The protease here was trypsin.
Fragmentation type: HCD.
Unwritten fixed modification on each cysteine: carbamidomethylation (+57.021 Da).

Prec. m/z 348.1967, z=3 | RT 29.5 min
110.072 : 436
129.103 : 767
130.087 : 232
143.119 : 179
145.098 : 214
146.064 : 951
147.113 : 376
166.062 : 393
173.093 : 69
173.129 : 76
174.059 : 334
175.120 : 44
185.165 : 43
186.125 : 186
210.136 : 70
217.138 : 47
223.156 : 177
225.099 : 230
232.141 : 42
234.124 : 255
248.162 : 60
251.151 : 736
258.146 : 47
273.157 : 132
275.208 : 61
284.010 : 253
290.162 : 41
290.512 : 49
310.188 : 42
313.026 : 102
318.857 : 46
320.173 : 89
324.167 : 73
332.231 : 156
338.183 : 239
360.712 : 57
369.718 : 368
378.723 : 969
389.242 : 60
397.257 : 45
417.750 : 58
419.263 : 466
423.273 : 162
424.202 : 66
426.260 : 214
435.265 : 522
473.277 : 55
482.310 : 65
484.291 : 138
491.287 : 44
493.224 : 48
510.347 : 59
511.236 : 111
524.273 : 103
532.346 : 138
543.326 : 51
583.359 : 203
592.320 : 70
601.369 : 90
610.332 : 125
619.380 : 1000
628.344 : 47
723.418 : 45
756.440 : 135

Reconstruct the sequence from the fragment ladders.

At charge 3+, a precursor m/z of 348.1967 gives a neutral mass of 1041.568 Da.

Starting from water plus a proton (19.018), the y series reads from the C-terminus:
y1 147.113: +128.095 = K
y2 275.208: +128.095 = K
y3 332.231: +57.023 = G
y4 419.263: +87.032 = S
y5 532.346: +113.083 = L/I
y6 619.380: +87.034 = S
y7 756.440: +137.060 = H
Last y ion to MH+: 286.14 = unidentified residues

For the b series, read from the N-terminus and start from a proton (1.007):
b1 174.059: +173.052 = M with the terminal +42.01
b3 424.202: +250.143 = a gap that may be H + L/I (this step gives no order)
b4 511.236: +87.034 = S

b 174.059 plus y 756.440 differs from the neutral mass plus two protons by 113.08 = L/I

The matching peptide is (ac)-MIHSLSGKK; 1041.564 Da is its calculated mass. The steps do not tell L from I, so the letters chosen there are not shown by the ladders.

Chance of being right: 99%
Fragment annotation: 110.072 is imm H; 129.103 is y1-18; 130.087 is y1-17; 146.064 is a1; 147.113 is y1; 174.059 is b1; 186.125 is GK internal; 210.136 is y4^2; 223.156 is IH-28 internal; 225.099 is HS internal; 251.151 is IH internal; 258.146 is LSG internal; 273.157 is SGK internal; 275.208 is y2; 290.512 is y8^3; 320.173 is IHS-18 internal; 332.231 is y3; 338.183 is IHS internal; 369.718 is y7-18^2; 378.723 is y7^2; 419.263 is y4; 424.202 is b3; 426.260 is y8-18^2; 435.265 is y8^2; 493.224 is b4-18; 511.236 is b4; 532.346 is y5; 601.369 is y6-18; 619.380 is y6; 756.440 is y7